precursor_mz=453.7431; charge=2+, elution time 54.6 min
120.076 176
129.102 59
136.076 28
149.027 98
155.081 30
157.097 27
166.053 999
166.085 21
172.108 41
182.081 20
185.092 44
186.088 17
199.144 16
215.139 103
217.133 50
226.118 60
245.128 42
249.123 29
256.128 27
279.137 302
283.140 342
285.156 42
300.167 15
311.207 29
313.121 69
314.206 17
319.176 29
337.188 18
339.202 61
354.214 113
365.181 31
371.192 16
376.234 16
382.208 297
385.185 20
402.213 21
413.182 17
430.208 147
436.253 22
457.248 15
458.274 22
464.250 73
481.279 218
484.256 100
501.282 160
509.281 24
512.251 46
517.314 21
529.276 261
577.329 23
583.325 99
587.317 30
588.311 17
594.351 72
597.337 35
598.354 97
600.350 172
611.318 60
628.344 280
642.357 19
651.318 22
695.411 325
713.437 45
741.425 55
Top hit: FPGQVVIM[Oxidation] (very strong, 99%)
Mods: oxidation on M8
Chemical formula: C42H67N9O11S
Mass error: +3.9 ppm
Intensity explained: 71%
Bonds covered: 5 of 7
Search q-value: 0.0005
Protein: DNA polymerase alpha subunit B (POLA2, Q14181)
Residues: 297-304
Organism: Homo sapiens
Neutral mass: 905.472 Da
Stretches of unproven order: F1-P2, G3-Q4
Assignments:
120.076 176 none
129.102 59 none
136.076 28 none
149.027 98 none
155.081 30 none
157.097 27 none
166.053 999 y1
166.085 21 none
172.108 41 none
182.081 20 none
185.092 44 none
186.088 17 none
199.144 16 none
215.139 103 y2-CH4SO
217.133 50 a2
226.118 60 none
245.128 42 b2
249.123 29 none
256.128 27 none
279.137 302 y2
283.140 342 PGQ internal
285.156 42 GQV internal
300.167 15 none
311.207 29 none
313.121 69 none
314.206 17 y3-CH4SO
319.176 29 none
337.188 18 none
339.202 61 none
354.214 113 none
365.181 31 none
371.192 16 none
376.234 16 none
382.208 297 PGQV internal
385.185 20 none
402.213 21 a4
413.182 17 b4-NH3
430.208 147 b4
436.253 22 none
457.248 15 none
458.274 22 none
464.250 73 none
481.279 218 PGQVV internal
484.256 100 none
501.282 160 a5
509.281 24 none
512.251 46 b5-NH3
517.314 21 none
529.276 261 b5
577.329 23 none
583.325 99 none
587.317 30 none
588.311 17 y5-NH3
594.351 72 none
597.337 35 none
598.354 97 y6-CH4SO
600.350 172 a6
611.318 60 b6-NH3
628.344 280 b6
642.357 19 none
651.318 22 none
695.411 325 y7-CH4SO
713.437 45 a7
741.425 55 b7

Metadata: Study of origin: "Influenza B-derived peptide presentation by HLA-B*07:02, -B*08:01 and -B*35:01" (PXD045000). The sample analysed here came from Homo sapiens. Which protease was used? None; the peptides were measured undigested. Instrument for these spectra: Q Exactive.